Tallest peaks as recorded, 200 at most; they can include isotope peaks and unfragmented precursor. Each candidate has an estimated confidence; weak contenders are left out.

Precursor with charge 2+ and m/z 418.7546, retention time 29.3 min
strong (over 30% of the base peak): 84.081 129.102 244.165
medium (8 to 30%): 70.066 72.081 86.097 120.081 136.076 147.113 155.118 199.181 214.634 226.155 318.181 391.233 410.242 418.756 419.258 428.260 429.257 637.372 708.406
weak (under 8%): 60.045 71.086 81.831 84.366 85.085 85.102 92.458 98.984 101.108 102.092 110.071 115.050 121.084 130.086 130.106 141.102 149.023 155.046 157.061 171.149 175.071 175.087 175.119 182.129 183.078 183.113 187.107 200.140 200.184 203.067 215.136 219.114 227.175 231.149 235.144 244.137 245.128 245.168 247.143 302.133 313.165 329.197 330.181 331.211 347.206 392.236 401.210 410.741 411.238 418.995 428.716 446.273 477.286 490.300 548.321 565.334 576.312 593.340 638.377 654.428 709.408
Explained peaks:
m/z 147.113: y1
m/z 244.165: y2
m/z 391.233: y3
m/z 490.300: y4
m/z 637.372: y5
m/z 708.406: y6
m/z 200.140: b2
m/z 347.206: b3
m/z 446.273: b4
m/z 593.340: b5
m/z 129.102: y1-18
m/z 130.086: y1-17
m/z 226.155: y2-18
m/z 182.129: b2-18
m/z 183.113: b2-17
m/z 329.197: b3-18
m/z 330.181: b3-17
m/z 428.260: b4-18
m/z 214.634: b4-18^2+
m/z 576.312: b5-17
m/z 101.108: a1
m/z 410.242: precursor-17^2+
m/z 418.756: precursor^2+
m/z 219.114: internal-AF
m/z 245.128: internal-FP
m/z 247.143: internal-FV
m/z 318.181: internal-AFV
m/z 70.066: P immonium
m/z 72.081: V immonium
m/z 84.081: K-17 immonium
m/z 120.081: F immonium
m/z 85.085: K-17 immonium isotope
m/z 121.084: F immonium isotope
m/z 130.106: y1-18 isotope
m/z 215.136: b4-18^2+ isotope
m/z 245.168: y2 isotope
m/z 392.236: y3 isotope
m/z 410.741: precursor-17^2+ isotope
m/z 411.238: precursor-17^2+ 2nd isotope
m/z 419.258: precursor^2+ isotope
m/z 638.377: y5 isotope
m/z 709.408: y6 isotope
What it could be:
* KAFVFPK (99%)
Calculated mass: 835.4956 Da; Error: -1.1 ppm; Bonds covered: 6 of 6; Measured neutral mass: 835.495 Da

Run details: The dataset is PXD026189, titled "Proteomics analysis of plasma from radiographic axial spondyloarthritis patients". Species of origin: Homo sapiens. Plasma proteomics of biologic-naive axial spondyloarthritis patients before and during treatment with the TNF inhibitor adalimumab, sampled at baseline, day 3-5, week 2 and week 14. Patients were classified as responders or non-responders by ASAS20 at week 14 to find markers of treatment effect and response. Sample conditions: material: depleted plasma; time: baseline; treatment: none (pre-treatment); clinical group: axial spondyloarthritis, responder. Digestion enzyme: trypsin. Measurements were performed with Q Exactive HF as the instrument.